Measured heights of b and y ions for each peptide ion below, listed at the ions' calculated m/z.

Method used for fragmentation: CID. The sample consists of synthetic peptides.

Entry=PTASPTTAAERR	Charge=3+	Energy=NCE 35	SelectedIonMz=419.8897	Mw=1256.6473
#mass;RA;ion
166.11;90;y2(2+)
175.12;20;y1
199.11;110;b2
270.14;10;b3
301.67;10;y5(2+)
331.22;50;y2
357.18;20;b4
402.72;20;y7(2+)
451.25;170;y8(2+)
494.76;280;y9(2+)
530.28;1000;y10(2+)
531.30;700;y4
542.28;20;b11(2+)
580.80;780;y11(2+)
927.44;20;b10
$$$$

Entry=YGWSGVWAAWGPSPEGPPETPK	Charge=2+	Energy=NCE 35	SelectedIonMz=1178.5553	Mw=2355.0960
#mass;RA;ion
345.21;10;y3
407.17;20;b3
474.26;20;y4
494.20;50;b4
551.22;10;b5
568.29;20;y11(2+)
571.31;70;y5
596.80;10;y12(2+)
650.29;100;b6
668.36;210;y6
689.84;50;y13(2+)
725.38;240;y7
836.37;90;b7
853.91;40;y16(2+)
854.43;80;y8
903.45;100;y17(2+)
907.41;170;b8
931.96;40;y18(2+)
951.48;360;y9
975.47;110;y19(2+)
978.45;350;b9
1038.51;60;y10
1097.02;50;y21(2+)
1135.56;880;y11
1164.53;360;b10
1192.58;1000;y12
1221.55;200;b11
1318.60;30;b12
1378.66;460;y13
1405.63;80;b13
1449.70;310;y14
1502.69;20;b14
1520.74;160;y15
1631.73;80;b15
1688.75;100;b16
1706.82;390;y16
1785.80;20;b17
1805.89;40;y17
1862.91;20;y18
1882.85;10;b18
$$$$

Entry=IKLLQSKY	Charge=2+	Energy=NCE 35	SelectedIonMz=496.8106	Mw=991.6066
#mass;RA;ion
182.08;160;y1
242.19;250;b2
310.18;70;y2
355.27;160;b3
397.21;190;y3
406.27;230;b7(2+)
440.27;350;y7(2+)
468.35;150;b4
525.27;130;y4
596.41;110;b5
638.35;300;y5
683.45;90;b6
751.43;1000;y6
811.54;250;b7
879.53;40;y7
$$$$

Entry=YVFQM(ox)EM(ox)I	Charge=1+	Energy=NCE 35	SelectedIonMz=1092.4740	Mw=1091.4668
#mass;RA;ion
408.18;20;y3
410.21;50;b3
538.27;70;b4
555.22;320;y4
683.27;290;y5
685.30;280;b5
814.34;390;b6
830.34;1000;y6
929.41;20;y7
961.38;710;b7
$$$$

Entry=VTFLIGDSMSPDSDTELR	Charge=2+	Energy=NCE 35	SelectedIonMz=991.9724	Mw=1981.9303
#mass;RA;ion
288.20;21;y2
348.19;21;b3
417.25;32;y3
461.28;65;b4
518.29;65;y4
574.36;108;b5
575.76;21;y10(2+)
631.38;32;b6
633.32;54;y5
720.35;97;y6
746.41;86;b7
761.84;43;y14(2+)
818.38;75;y15(2+)
833.44;86;b8
835.38;43;y7
891.91;118;y16(2+)
932.43;1000;y8
964.48;194;b9
1019.46;764;y9
1051.51;226;b10
1150.50;215;y10
1237.54;204;y11
1263.59;21;b12
1350.62;21;b13
1352.56;140;y12
1409.58;581;y13
1465.65;21;b14
1522.67;129;y14
1566.70;11;b15
1635.75;21;y15
1695.74;32;b16
1808.83;32;b17
$$$$

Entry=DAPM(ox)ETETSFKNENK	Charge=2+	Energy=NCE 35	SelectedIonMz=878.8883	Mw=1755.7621
#mass;RA;ion
261.16;21;y2
504.24;73;y4
560.20;10;b5
632.34;52;y5
737.33;21;y12(2+)
779.40;52;y6
785.86;1000;y13(2+)
790.29;83;b7
821.37;510;y14(2+)
866.44;62;y7
967.48;104;y8
1096.53;52;y9
1197.57;83;y10
1326.62;42;y11
1473.65;10;y12
1496.62;42;b13
$$$$

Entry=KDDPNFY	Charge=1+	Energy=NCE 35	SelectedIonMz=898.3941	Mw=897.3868
#mass;RA;ion
329.15;60;y2
359.16;440;b3
443.19;50;y3
540.25;1000;y4
570.25;40;b5
655.27;70;y5
717.32;370;b6
$$$$

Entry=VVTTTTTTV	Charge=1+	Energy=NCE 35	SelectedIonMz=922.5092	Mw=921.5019
#mass;RA;ion
401.24;45;b4
421.23;91;y4
502.29;364;b5
522.28;227;y5
603.33;500;b6
623.32;409;y6
704.38;727;b7
724.37;636;y7
805.43;1000;b8
823.44;91;y8
$$$$

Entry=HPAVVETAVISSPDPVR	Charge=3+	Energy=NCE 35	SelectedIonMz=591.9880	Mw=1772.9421
#mass;RA;ion
292.16;60;y5(2+)
367.70;12;b7(2+)
371.24;48;y3
379.20;12;y7(2+)
403.21;60;b8(2+)
405.22;12;b4
435.74;107;y8(2+)
452.75;464;b9(2+)
485.27;48;y9(2+)
486.27;48;y4
504.29;24;b5
509.29;452;b10(2+)
552.81;286;b11(2+)
571.31;48;y11(2+)
583.32;1000;y5
670.35;333;y6
685.37;36;y13(2+)
702.36;36;b14(2+)
734.38;24;b7
750.89;60;b15(2+)
757.38;417;y7
800.42;24;b16(2+)
805.42;107;b8
870.47;107;y8
904.49;238;b9
969.54;24;y9
1017.57;24;b10
$$$$